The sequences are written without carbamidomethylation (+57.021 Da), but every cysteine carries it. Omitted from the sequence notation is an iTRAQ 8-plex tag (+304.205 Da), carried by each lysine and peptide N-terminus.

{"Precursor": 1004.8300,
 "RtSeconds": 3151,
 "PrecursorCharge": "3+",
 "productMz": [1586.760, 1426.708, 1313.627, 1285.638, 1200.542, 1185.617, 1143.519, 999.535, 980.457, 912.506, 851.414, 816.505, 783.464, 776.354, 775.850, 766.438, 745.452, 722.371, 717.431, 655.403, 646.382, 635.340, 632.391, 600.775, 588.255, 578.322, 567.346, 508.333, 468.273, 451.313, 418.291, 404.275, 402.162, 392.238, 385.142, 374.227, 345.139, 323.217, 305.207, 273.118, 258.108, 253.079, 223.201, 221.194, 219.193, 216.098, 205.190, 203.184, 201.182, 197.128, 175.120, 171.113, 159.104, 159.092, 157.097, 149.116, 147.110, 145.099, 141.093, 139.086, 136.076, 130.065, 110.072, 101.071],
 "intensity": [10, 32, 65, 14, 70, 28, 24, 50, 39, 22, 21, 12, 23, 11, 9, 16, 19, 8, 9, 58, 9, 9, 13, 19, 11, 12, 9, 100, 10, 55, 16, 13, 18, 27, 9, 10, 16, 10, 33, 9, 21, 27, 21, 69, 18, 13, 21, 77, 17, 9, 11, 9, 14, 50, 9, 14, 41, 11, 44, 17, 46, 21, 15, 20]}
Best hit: SWGSEEYGLIGSQEWSEQFGK
How sure: confident, 99%
Could also be: none
Chemical formula: C122[13C]14H198N32[15N]2O43
Calculated mass: 3011.4762 Da
Bond coverage: 17 of 20
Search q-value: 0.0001
Species: Penaeus vannamei
Peptide ends: one end was not made by the enzyme
Peak assignments: 101.071 immonium Q, 136.076 immonium Y, 159.092 immonium W, 171.113 internal-GL, 216.098 internal-SQ, 258.108 internal-QE, 273.118 internal-GSQ, 345.139 internal-SQE, 392.238 b1, 402.162 internal-GSQE, 451.313 y1, 508.333 y2, 578.322 b2, 635.340 b3, 655.403 y3, 722.371 b4, 766.438 y4-NH3, 783.464 y4, 851.414 b5, 912.506 y5, 980.457 b6, 999.535 y6, 1143.519 b7, 1185.617 y7, 1200.542 b8, 1313.627 b9, 1426.708 b10, 1586.760 y11

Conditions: The sample was prepared from Penaeus vannamei. Experimental condition: material: hepatopancreas; treatment: white spot syndrome virus infection; time: 12 h post infection. Enzyme used for proteolysis: trypsin. What were the spectra measured on? Q Exactive HF.